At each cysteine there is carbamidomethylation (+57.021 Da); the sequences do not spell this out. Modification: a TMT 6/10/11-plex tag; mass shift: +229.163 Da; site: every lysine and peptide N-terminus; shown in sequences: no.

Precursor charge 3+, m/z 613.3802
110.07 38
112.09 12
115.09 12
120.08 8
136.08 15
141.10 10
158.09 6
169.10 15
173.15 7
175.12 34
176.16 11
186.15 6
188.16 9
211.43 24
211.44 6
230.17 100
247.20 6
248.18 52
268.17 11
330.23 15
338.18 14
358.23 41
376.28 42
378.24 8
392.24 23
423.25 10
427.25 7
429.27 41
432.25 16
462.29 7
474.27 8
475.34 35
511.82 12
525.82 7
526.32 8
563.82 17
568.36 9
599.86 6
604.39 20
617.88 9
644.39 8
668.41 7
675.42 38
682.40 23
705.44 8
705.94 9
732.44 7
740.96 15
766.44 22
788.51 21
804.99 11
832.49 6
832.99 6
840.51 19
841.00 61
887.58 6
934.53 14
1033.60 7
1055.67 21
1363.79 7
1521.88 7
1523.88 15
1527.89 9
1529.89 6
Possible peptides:
* QAPTRPAVIAEVK (confidence 0.99)
Chemical formula: C77[13C]8H146N20[15N]2O22
Monoisotopic mass: 1837.1191 Da
Intensity explained: 55%
Backbone bonds with an ion: 10 of 12
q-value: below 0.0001
Organism: Synechococcus elongatus
Fragment assignments: whole tag at 230.17 | y_1 at 376.28 | b_2 at 429.27 | b_1 at 358.23 | y_4 at 675.42 | y_2 at 475.34 | b_5^2 at 392.24 | b_11^2 at 682.40 | b_5-NH3 at 766.44 | y_5 at 788.51 | y_8 at 1055.67 | y_3 at 604.39 | b_6-NH3^2 at 432.25 | a_1 at 330.23 | y_12^2 at 740.96 | AP internal at 169.10 | b_7-NH3 at 934.53 | imm(R-NH3) at 112.09 | PAV internal at 268.17 | AP-CO internal at 141.10 | b_10^2 at 617.88 | y_11^2 M+1 at 705.94 | b_3 at 526.32 | y_11^2 at 705.44 | b_8^2 at 525.82 | b_11 at 1363.79 | y_12-NH3^2 at 732.44 | b_8-NH3 at 1033.60 | y_6 at 887.58

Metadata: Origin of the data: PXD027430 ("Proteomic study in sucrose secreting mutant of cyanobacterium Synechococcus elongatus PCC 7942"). Taxonomy: Synechococcus elongatus PCC 7942 = FACHB-805. Sample details: strain: PCC 7942. Peptides were produced with trypsin as the protease. Mass spectrometer: Q Exactive HF.